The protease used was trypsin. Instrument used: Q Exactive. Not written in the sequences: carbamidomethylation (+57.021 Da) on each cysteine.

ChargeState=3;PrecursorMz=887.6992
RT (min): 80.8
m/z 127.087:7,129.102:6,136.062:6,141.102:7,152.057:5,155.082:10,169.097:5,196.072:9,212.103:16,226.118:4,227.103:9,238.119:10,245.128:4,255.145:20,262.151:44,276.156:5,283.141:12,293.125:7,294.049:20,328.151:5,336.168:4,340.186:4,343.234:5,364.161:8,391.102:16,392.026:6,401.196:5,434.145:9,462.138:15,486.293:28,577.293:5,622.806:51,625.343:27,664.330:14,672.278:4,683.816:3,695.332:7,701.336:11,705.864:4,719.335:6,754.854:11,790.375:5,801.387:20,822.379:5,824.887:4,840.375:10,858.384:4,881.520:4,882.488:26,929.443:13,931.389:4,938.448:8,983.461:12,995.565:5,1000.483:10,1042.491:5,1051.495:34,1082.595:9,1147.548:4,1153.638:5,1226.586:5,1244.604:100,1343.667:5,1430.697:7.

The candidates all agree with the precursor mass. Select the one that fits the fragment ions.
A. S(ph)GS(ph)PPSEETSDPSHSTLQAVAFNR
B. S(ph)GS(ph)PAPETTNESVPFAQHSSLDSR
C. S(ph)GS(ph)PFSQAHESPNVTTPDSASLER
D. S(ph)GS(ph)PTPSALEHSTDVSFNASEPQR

Option B.

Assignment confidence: very high
Labelled peaks: 141.102 (internal-PA-CO), 169.097 (internal-PA), 227.103 (internal-PE), 245.128 (y2-NH3+), 262.151 (y2+), 294.049 (b3-H3PO4+), 328.151 (internal-PET), 391.102 (b4-H3PO4+), 392.026 (b3+), 401.196 (y7++), 462.138 (b5-H3PO4+), 577.293 (y5+), 622.806 (y11++), 664.330 (y6+), 801.387 (y7+), 929.443 (y8+), 938.448 (y17++), 983.461 (y9-NH3+), 1000.483 (y9+), 1042.491 (y19-H2O++), 1051.495 (y19++), 1147.548 (y10+), 1226.586 (y11-H2O+), 1244.604 (y11+), 1343.667 (y12+), 1430.697 (y13+)